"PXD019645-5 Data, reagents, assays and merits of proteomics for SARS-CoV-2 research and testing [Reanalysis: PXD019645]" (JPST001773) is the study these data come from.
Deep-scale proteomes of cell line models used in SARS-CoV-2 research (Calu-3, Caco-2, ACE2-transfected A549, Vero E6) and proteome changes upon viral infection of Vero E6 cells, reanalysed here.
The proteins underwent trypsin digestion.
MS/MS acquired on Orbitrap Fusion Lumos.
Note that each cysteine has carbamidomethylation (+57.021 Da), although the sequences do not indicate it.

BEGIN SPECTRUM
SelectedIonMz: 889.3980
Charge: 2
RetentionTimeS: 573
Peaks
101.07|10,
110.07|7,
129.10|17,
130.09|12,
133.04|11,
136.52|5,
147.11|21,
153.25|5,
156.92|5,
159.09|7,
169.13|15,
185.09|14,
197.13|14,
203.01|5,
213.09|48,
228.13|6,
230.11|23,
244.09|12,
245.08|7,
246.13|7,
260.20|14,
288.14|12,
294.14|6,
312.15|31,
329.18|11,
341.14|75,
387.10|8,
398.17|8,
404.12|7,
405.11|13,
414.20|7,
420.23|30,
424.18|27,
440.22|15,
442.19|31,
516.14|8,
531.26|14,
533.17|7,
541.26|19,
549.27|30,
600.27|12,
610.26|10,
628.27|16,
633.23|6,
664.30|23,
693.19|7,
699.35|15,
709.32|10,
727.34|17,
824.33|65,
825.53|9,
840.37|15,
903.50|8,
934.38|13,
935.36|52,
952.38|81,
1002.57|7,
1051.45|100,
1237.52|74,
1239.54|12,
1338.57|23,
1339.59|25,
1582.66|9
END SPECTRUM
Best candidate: VPDQTWVQCDECLK - almost certain
PTMs: only the fixed ones
Share of listed intensity explained: 83%
Bond coverage: 12 of 13
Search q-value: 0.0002
Order not shown by the fragments: V1-P2
Peak assignments: 147.11 is y1, 260.20 is y2, 420.23 is y3, 549.27 is y4, 664.30 is y5, 824.33 is y6, 952.38 is y7, 1051.45 is y8, 1237.52 is y9, 1338.57 is y10, 197.13 is b2, 312.15 is b3, 440.22 is b4, 541.26 is b5, 727.34 is b6, 129.10 is y1-H2O, 130.09 is y1-NH3, 531.26 is y4-H2O, 934.38 is y7-H2O, 935.36 is y7-NH3, 610.26 is y9-H2O++, 294.14 is b3-H2O, 709.32 is b6-H2O, 169.13 is a2, 699.35 is a6, 185.09 is PD-CO internal, 213.09 is PD internal, 228.13 is VQ internal, 230.11 is QT internal, 244.09 is DQ internal, 245.08 is DE internal, 288.14 is TW internal, 341.14 is PDQ internal, 387.10 is CDE-H2O internal, 404.12 is QCD internal, 405.11 is CDE internal, 442.19 is PDQT internal, 628.27 is PDQTW internal, 101.07 is imm Q, 133.04 is imm C(cam), 159.09 is imm W